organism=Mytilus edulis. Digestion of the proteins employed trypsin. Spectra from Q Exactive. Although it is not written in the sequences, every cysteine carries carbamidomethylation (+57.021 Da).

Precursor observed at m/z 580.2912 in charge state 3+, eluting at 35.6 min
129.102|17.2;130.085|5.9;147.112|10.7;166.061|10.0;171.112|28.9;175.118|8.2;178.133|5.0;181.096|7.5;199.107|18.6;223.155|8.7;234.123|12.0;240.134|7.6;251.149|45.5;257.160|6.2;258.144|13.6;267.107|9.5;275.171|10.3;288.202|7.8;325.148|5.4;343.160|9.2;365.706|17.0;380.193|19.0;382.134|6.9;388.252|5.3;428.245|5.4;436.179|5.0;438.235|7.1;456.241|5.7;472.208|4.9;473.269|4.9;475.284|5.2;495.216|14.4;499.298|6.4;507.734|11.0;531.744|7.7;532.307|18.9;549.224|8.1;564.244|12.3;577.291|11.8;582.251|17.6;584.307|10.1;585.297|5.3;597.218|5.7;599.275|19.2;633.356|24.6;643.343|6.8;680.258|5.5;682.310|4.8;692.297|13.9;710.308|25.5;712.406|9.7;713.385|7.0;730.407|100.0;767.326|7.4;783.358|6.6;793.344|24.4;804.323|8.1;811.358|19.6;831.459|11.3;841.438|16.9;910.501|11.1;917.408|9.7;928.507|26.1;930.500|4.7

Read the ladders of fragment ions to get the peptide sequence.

For precursor m/z 580.2912 and charge 3+: neutral mass 1737.852 Da.

y fragments, read from the C-terminus, starting with one water and one proton (19.018):
y1 147.112: +128.094 = K
y2 275.171: +128.059 = Q
y3 388.252: +113.081 = L/I
y4 475.284: +87.032 = S
y5 532.307: +57.023 = G
y6 633.356: +101.049 = T
y7 730.407: +97.051 = P
y8 831.459: +101.052 = T
y9 928.507: +97.048 = P
The gap from the last y ion to the whole peptide (MH+) is 810.35, which corresponds to residues left unassigned

In the b series, reading runs from the N-terminus and begins at a proton (1.007):
b2 251.149: +250.142 = a gap that could be H + L/I
b3 380.193: +129.044 = E
b4 495.216: +115.023 = D
b5 582.251: +87.035 = S
b6 710.308: +128.057 = Q
b7 811.358: +101.050 = T

From these steps alone: <250.142>EDSQTPTPTGSLQK. L stands for leucine or isoleucine, which have the same mass.

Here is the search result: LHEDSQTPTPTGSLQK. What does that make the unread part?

250.142 = LH (calculated 250.143)
Calculated mass 1737.853 Da; observed 1737.852 Da.

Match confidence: confident
Ions assigned:
129.102	y1-H2O
130.085	y1-NH3
147.112	y1
171.112	internal TP-CO
181.096	internal TP-H2O
199.107	internal TP
223.155	a2
251.149	b2
257.160	y2-H2O
258.144	y2-NH3
267.107	internal HE
275.171	y2
343.160	internal PTGS
365.706	y7++
380.193	b3
382.134	internal HED
388.252	y3
456.241	y9-NH3++
475.284	y4
495.216	b4
532.307	y5
564.244	b5-H2O
582.251	b5
633.356	y6
682.310	a6
692.297	b6-H2O
710.308	b6
712.406	y7-H2O
713.385	y7-NH3
730.407	y7
783.358	a7
793.344	b7-H2O
811.358	b7
831.459	y8
910.501	y9-H2O
928.507	y9